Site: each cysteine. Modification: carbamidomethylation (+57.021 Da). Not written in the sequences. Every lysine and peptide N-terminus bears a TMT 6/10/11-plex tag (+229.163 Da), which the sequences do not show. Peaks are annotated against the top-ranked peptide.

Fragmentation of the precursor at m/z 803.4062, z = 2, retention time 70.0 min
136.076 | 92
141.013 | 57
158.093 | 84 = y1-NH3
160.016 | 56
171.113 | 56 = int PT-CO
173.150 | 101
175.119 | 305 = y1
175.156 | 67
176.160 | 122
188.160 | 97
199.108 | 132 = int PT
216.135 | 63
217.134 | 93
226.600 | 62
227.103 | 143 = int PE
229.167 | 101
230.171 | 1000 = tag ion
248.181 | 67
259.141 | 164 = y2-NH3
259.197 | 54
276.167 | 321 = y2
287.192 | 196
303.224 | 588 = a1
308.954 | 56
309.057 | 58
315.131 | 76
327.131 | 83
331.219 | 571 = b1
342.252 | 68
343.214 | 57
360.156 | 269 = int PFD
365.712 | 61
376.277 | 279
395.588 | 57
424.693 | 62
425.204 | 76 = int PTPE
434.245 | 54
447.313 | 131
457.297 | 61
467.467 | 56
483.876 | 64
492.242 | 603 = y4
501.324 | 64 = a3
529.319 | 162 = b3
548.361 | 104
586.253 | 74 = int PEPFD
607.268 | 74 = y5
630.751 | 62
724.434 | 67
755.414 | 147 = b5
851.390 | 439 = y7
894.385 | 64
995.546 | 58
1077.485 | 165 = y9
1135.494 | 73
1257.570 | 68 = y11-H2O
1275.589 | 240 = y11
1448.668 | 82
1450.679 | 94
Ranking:
#1 TPTPEPFDSETR (0.99)
Modifications: only the fixed ones; Formula: C67[13C]4H109N16[15N]O25; Share of listed intensity explained: 65%; Bond coverage: 7 of 11; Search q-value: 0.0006; Protein's organism: Mus musculus

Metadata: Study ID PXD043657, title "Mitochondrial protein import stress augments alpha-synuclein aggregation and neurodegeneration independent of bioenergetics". The sample was sourced from Mus musculus. Cleavage enzyme: trypsin. The peptides were measured on Orbitrap Fusion Lumos.